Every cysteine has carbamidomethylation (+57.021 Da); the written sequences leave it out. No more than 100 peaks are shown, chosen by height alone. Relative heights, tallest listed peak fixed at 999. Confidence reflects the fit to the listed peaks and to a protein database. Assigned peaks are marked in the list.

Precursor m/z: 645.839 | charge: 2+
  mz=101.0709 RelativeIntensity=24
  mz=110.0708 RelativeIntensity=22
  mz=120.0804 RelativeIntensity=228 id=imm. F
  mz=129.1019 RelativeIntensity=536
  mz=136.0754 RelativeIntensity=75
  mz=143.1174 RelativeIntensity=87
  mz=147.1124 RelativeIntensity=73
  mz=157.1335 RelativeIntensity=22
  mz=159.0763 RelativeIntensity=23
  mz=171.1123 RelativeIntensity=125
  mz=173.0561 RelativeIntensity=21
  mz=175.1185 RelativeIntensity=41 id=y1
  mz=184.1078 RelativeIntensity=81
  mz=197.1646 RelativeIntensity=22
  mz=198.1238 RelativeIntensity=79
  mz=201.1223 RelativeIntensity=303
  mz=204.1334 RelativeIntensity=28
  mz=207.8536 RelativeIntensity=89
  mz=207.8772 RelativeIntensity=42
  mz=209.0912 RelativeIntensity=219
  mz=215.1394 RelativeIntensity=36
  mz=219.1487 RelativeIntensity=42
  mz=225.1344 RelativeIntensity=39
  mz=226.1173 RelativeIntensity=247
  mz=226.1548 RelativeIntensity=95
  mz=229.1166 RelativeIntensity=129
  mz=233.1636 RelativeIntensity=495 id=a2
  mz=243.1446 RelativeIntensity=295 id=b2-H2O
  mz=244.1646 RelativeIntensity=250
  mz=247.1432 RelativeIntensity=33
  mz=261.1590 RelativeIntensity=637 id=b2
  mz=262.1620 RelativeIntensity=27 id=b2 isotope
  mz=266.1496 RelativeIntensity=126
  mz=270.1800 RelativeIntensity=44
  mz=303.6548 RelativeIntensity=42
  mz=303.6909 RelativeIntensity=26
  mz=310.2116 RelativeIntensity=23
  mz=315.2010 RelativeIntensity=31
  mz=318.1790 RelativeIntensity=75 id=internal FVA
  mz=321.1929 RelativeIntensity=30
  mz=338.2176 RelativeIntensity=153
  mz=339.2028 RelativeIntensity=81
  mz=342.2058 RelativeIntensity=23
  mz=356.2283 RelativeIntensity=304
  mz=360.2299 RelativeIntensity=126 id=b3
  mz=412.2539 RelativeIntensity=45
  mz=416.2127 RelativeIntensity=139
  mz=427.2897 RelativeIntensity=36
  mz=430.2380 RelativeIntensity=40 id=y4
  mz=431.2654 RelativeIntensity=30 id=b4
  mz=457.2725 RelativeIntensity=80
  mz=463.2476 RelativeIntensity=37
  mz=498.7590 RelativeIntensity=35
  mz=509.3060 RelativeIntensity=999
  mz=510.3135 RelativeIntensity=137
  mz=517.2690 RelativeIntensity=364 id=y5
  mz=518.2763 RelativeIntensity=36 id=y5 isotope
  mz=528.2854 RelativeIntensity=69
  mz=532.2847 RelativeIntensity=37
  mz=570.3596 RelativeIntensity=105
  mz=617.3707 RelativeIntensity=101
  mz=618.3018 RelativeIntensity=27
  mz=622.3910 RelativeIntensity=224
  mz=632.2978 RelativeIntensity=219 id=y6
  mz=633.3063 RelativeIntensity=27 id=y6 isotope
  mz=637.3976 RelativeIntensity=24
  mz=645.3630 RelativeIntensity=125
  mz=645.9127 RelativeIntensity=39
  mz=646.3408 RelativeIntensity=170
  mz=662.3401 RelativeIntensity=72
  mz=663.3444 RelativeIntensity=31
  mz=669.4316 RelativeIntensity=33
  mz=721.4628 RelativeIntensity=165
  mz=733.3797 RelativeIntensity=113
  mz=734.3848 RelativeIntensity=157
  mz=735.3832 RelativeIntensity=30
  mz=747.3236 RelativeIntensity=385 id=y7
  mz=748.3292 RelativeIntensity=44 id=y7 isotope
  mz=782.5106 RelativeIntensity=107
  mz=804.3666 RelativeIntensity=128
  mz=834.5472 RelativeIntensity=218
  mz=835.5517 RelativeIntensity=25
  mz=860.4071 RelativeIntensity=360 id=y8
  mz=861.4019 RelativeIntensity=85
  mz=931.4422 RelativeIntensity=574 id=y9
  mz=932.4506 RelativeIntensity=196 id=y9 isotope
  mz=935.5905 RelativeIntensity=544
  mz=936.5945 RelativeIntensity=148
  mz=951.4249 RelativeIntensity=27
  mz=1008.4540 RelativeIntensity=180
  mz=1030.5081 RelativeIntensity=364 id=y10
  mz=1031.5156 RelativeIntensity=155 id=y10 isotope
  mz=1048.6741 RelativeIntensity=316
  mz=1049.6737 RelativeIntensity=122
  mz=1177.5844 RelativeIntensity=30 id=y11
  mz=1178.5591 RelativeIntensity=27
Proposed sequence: IFVALDDSPSAR
ID confidence: almost certain, 99%
Other contenders: none close
Modifications: none
Chemical formula: C57H91N15O19
Explained intensity: 36%
Bonds covered: 9 of 11
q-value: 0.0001
Neutral mass: 1289.663 Da

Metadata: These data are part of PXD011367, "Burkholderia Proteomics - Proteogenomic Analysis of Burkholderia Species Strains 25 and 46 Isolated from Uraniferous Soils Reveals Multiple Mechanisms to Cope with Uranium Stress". The sample comes from Burkholderia sp. H5.7(2011). Sample details: strain: SRS-46; genome: SAMN08567954; material: cells; treatment: untreated (no uranium); dose: 0 µM uranium; time: 1 day; medium: 4 M medium with 0.04% yeast extract. The digesting enzyme was trypsin. Spectra from Q Exactive.